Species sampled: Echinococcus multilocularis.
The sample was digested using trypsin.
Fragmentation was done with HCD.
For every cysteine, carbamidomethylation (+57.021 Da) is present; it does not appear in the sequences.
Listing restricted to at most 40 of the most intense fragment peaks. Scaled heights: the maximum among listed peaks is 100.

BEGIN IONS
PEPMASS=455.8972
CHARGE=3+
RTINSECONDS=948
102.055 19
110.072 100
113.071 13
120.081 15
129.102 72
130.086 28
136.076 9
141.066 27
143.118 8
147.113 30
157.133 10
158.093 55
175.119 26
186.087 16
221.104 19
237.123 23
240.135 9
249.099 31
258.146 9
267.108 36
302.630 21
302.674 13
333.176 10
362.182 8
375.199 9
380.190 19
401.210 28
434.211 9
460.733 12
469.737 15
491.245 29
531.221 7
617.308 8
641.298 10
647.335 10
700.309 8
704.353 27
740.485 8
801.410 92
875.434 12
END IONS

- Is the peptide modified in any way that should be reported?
  No, none.

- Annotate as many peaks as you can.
  y1 +K 147.113; y3 +GE 333.176; y5 +GT 491.245; y7 +GV 647.335; y8 +G 704.353; y9 +P 801.410; y9++ 401.210; y10++ +H 469.737; b2 +NA 186.087; b9 875.434; y1-H2O 129.102; y1-NH3 130.086; y2-H2O 258.146; y5-H2O++ 237.123; y10-H2O++ 460.733; y13-H2O++ 617.308; a2 158.093; EH-H2O internal 249.099; EH internal 267.108; IEH-H2O internal 362.182; IEH internal 380.190; immonium E 102.055; immonium H 110.072

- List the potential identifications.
  NAIEHPGGVGTGEK
How sure: 0.99
Competing matches: none

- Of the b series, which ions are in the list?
  b2 and b9.

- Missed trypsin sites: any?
  There are none.